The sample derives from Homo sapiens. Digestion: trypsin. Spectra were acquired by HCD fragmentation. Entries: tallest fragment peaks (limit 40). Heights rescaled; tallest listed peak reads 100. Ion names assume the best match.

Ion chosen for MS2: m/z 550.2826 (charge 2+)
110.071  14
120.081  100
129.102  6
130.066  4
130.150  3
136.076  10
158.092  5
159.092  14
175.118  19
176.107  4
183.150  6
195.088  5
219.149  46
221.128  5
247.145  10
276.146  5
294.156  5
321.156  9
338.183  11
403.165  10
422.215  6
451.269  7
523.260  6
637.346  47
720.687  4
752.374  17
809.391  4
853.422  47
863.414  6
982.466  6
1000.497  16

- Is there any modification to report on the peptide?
  Modifications to report: none.

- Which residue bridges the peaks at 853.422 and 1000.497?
  The gap equals 147.075 and corresponds to phenylalanine (F), which has a residue mass of 147.068.

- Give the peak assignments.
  [(175.118, "y1 +R"), (338.183, "y2 +Y"), (451.269, "y3 +I"), (637.346, "y4 +W"), (752.374, "y5 +D"), (853.422, "y6 +T"), (1000.497, "y7 +F"), (247.145, "b2 +VF"), (158.092, "y1-NH3"), (321.156, "y2-NH3"), (219.149, "a2"), (403.165, "int. TDW"), (120.081, "imm. F"), (136.076, "imm. Y"), (159.092, "imm. W")]

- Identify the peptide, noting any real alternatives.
  VFTDWIYR (secure)

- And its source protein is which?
  Transmembrane protease serine 2 (TMPRSS2, O15393), residues 479 to 486.

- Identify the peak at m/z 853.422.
  At m/z 853.422 the ion is y6, which denotes the last 6 residues (TDWIYR), charge 1+.

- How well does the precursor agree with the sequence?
  The theoretical value, m/z 550.2822, yields a relative error of +0.7 ppm.

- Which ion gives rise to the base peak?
  The peak at m/z 120.081 belongs to imm. F, i.e. the immonium ion of phenylalanine.